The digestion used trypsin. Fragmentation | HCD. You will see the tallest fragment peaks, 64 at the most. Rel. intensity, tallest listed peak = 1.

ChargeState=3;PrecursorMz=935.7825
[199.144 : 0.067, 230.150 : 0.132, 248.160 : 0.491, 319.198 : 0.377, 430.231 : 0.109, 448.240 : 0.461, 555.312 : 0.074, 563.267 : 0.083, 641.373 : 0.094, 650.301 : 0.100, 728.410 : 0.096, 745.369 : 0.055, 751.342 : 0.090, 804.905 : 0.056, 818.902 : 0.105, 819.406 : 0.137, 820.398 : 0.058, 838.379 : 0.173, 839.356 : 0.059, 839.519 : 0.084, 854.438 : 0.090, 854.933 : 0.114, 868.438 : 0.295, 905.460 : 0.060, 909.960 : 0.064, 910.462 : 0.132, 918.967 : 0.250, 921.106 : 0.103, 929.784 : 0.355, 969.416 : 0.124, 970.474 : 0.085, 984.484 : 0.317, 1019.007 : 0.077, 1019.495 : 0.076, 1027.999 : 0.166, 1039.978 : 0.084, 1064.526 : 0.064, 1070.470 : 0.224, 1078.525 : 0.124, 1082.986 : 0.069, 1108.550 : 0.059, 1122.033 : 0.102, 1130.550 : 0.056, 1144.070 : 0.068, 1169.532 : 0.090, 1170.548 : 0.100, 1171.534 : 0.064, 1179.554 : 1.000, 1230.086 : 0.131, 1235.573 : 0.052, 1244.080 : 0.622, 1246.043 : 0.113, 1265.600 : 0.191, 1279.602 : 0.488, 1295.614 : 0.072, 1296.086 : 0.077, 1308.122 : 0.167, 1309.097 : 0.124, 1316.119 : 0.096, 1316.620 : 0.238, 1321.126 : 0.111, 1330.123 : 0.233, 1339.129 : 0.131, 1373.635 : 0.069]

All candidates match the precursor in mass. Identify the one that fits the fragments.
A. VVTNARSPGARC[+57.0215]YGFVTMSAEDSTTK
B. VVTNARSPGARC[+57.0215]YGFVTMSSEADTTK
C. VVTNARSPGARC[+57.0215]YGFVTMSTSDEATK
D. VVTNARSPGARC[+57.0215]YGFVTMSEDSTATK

Answer: C
Matched b and y ions per candidate: 21 for A, 22 for B, 29 for C and 23 for D.

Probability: 0.99
Fragment matches: b2 = 199.14; y2-H2O = 230.15; y2 = 248.16; y3 = 319.20; y4-H2O = 430.23; y4 = 448.24; b11 2+ = 555.31; y5 = 563.27; b6 = 641.37; y6 = 650.30; b7 = 728.41; b14 2+ = 745.37; y7 = 751.34; b15 2+ = 818.90; b15 2+ isotope = 819.41; y8 = 838.38; b16 2+ = 868.44; b17-H2O 2+ = 909.96; b17-H2O 2+ isotope = 910.46; b17 2+ = 918.97; precursor-H2O 3+ = 929.78; y9 = 969.42; b18 2+ = 984.48; b19-NH3 2+ = 1019.50; b19 2+ = 1028.00; y10 = 1070.47; b20 2+ = 1078.53; y20 2+ = 1082.99; b21 2+ = 1122.03; y11 = 1169.53; b22-H2O 2+ = 1170.55; b22 2+ = 1179.55; b23-NH3 2+ = 1235.57; b23 2+ = 1244.08; b24 2+ = 1279.60; y12 = 1316.62; b25-H2O 2+ = 1321.13; b25 2+ = 1330.12; y13 = 1373.64